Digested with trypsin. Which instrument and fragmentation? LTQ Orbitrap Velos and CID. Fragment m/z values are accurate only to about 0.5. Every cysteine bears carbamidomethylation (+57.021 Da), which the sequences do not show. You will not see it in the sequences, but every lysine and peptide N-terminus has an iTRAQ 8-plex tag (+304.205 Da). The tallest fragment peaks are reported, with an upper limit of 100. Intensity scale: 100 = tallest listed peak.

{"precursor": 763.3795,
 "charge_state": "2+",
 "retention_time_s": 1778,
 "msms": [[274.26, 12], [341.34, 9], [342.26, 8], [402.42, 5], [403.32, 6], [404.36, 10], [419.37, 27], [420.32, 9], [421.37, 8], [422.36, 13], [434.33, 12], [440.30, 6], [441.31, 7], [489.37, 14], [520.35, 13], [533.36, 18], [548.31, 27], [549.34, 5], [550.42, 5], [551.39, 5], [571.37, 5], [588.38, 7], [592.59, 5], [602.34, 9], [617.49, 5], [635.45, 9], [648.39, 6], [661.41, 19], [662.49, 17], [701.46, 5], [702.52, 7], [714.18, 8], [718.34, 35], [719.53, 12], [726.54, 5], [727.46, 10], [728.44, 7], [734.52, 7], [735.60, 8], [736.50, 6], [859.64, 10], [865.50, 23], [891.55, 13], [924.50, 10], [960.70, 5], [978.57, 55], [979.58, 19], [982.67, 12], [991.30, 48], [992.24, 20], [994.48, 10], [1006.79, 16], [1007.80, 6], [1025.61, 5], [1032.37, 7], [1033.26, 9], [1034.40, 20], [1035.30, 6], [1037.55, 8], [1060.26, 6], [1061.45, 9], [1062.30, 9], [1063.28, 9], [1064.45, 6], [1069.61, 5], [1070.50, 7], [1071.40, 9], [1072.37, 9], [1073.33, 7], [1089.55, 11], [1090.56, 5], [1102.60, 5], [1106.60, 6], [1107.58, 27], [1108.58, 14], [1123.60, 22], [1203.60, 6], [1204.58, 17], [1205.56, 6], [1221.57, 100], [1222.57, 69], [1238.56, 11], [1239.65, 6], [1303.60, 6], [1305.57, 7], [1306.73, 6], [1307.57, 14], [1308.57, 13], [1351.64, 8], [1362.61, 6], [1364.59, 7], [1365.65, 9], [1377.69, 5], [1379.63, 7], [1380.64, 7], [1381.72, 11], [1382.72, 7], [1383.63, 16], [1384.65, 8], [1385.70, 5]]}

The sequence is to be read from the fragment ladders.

A precursor at m/z 763.3795 with charge 2+ means a neutral mass of 1524.744 Da.

Here is the y series, read from the C-terminus and starting from water plus a proton (19.018):
y ion 402.42: +383.40 = an open gap
y ion 489.37: +86.95 = S
y ion 602.34: +112.97 = L/I
y ion 891.55: +289.21 = perhaps C(+57.02) + E (order unknown)
y ion 978.57: +87.02 = S
y ion 1107.58: +129.01 = E
Difference between MH+ and the last y ion: 418.17 = N with the terminal +304.21

From the N-terminus, the b series, with one proton (1.007) as its origin:
b1 419.37: +418.36 = N with the terminal +304.21
b2 548.31: +128.94 = E
b3 635.45: +87.14 = S
b5 924.50: +289.05 = perhaps C(+57.02) + E (order unknown)
b6 1037.55: +113.05 = L/I
b8 1238.56: +201.01 = perhaps N + S (order unknown)
b9 1351.64: +113.08 = L/I
From: last b ion; to: whole peptide (MH+ - H2O); difference: 156.10 = R

Across the two ladders, b 1238.56 to the complement of y 402.42: 114.22 = N

Sequence with mass gaps: NES[289.05]LSNLR. Mass does not tell L from I, so L stands for either.

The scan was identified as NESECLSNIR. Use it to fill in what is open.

289.05: EC[+57.0215], 289.073 by calculation
Its calculated mass is 1524.751 Da, and the precursor gives 1524.744.

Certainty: very high, 99%
Interpreted peaks: 402.42 [y3]; 419.37 [b1]; 420.32 [b1 isotope]; 489.37 [y4]; 520.35 [a2]; 548.31 [b2]; 549.34 [b2 isotope]; 602.34 [y5]; 617.49 [b3-18]; 635.45 [b3]; 891.55 [y7]; 924.50 [b5]; 978.57 [y8]; 979.58 [y8 isotope]; 1037.55 [b6]; 1089.55 [y9-18]; 1106.60 [b7-18]; 1107.58 [y9]; 1108.58 [y9 isotope]; 1221.57 [b8-17]; 1222.57 [b8-17 isotope]; 1238.56 [b8]; 1239.65 [b8 isotope]; 1351.64 [b9]